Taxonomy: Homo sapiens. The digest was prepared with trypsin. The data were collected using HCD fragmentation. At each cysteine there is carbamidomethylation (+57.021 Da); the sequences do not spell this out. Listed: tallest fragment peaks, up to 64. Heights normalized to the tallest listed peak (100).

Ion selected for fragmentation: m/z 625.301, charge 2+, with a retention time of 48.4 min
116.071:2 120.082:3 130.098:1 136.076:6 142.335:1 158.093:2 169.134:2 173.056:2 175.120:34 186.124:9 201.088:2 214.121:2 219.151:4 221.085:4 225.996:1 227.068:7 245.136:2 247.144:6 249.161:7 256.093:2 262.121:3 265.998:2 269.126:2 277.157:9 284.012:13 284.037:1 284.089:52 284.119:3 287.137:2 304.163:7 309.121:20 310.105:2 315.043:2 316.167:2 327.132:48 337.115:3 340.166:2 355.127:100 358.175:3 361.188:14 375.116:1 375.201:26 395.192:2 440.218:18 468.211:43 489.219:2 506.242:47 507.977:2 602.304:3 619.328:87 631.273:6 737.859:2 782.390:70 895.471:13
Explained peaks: y1+ at 175.120 | y2+ at 304.163 | y3+ at 375.201 | y4+ at 506.242 | y5+ at 619.328 | y6+ at 782.390 | y7+ at 895.471 | b2+ at 227.068 | b3+ at 284.089 | b4+ at 355.127 | b5+ at 468.211 | b6+ at 631.273 | y1-NH3+ at 158.093 | y2-NH3+ at 287.137 | y3-NH3+ at 358.175 | y4-NH3+ at 489.219 | y5-NH3+ at 602.304 | b4-H2O+ at 337.115 | a3+ at 256.093 | a4+ at 327.132 | a5+ at 440.218 | internal DG at 173.056 | internal AE at 201.088 | internal LY-CO at 249.161 | internal LY at 277.157 | immonium Y at 136.076
Putative peptide: [Gln->pyro-Glu]-QDGALYLMAER 99%
Molecular formula: C54H84N14O18S; Monoisotopic mass: 1248.5809 Da; Bond coverage: 9 of 10; Residues the ladder does not order: Q1-D2